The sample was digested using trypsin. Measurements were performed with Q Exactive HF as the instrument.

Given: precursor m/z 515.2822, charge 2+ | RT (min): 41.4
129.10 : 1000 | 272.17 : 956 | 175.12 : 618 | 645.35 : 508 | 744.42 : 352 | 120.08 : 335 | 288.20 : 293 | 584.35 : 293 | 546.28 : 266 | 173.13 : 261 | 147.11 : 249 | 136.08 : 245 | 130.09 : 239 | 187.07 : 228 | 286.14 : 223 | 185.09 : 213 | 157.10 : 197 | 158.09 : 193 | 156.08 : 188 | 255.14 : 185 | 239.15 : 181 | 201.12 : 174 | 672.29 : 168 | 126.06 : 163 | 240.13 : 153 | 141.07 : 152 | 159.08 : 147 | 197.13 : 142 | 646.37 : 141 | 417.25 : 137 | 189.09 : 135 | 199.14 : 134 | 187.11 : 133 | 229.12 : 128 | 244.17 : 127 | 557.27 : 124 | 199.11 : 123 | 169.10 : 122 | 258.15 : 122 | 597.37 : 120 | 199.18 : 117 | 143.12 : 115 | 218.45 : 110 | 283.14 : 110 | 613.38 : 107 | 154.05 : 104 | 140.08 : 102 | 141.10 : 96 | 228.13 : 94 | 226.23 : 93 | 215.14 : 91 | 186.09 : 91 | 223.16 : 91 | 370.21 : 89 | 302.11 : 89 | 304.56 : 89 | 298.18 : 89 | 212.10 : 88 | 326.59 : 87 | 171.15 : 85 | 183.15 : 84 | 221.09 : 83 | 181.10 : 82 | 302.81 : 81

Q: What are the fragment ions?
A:
* 175.12 = y1
* 288.20 = y2
* 417.25 = y3
* 546.28 = y4
* 645.35 = y5
* 744.42 = y6
* 187.07 = b2
* 286.14 = b3
* 158.09 = y1-NH3
* 159.08 = a2
* 258.15 = a3

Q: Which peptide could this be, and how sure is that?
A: ADVVVEEIR (prob. 0.99)

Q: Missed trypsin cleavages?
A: None.

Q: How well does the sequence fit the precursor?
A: The error is -0.4 ppm relative to the theoretical m/z of 515.2824.

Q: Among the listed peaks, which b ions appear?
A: b2 and b3.

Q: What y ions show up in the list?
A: y1, y2, y3, y4, y5 and y6.